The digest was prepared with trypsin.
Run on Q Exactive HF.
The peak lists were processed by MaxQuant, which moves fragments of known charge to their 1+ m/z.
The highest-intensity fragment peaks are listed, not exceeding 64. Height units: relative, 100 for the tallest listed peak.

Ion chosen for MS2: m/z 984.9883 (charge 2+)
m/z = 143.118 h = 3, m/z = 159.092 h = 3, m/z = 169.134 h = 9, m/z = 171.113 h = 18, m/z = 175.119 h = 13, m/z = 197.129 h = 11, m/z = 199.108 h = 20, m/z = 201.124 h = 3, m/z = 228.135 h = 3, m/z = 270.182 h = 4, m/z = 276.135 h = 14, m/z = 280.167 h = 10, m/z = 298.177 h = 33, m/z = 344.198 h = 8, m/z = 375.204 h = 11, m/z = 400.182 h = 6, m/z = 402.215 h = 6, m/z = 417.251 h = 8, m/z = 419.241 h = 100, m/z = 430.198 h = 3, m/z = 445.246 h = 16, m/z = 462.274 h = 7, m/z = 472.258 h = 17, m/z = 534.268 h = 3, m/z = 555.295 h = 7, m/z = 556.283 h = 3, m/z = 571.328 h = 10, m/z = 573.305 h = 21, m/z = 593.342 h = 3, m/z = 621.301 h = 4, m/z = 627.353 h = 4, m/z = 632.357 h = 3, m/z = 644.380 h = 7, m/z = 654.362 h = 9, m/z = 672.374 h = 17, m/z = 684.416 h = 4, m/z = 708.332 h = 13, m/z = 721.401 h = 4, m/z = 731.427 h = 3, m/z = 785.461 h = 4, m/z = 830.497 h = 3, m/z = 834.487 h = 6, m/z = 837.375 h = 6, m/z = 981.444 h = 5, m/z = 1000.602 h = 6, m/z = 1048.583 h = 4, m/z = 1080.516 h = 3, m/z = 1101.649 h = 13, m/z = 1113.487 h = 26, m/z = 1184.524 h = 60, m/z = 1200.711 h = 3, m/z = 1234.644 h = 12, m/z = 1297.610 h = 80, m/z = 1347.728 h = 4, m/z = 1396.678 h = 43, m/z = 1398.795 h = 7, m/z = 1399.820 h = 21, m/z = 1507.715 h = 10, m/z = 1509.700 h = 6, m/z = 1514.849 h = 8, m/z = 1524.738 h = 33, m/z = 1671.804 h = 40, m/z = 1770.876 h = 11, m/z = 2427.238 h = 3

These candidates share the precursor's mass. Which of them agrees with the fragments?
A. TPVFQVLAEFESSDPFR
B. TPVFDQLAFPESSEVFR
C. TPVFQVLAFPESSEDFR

A; TPVFQVLAEFESSDPFR.

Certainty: 99%
Identified fragments: y1 (175.119) | y3 (419.241) | y4 (534.268) | y5 (621.301) | y6 (708.332) | y7 (837.375) | y9 (1113.487) | y10 (1184.524) | y11 (1297.610) | y12 (1396.678) | y13 (1524.738) | y14 (1671.804) | y15 (1770.876) | b2 (199.108) | b3 (298.177) | b4 (445.246) | b5 (573.305) | b6 (672.374) | b7 (785.461) | y3-NH3 (402.215) | y13-NH3 (1507.715) | b3-H2O (280.167) | b5-H2O (555.295) | b5-NH3 (556.283) | b6-H2O (654.362) | a2 (171.113) | a3 (270.182) | a4 (417.251) | a6 (644.380) | int. PV-CO (169.134) | int. PV (197.129) | int. QV (228.135) | int. FQ (276.135) | int. PVF (344.198) | int. VFQ (375.204) | int. PVFQ (472.258) | int. PVFQV (571.328)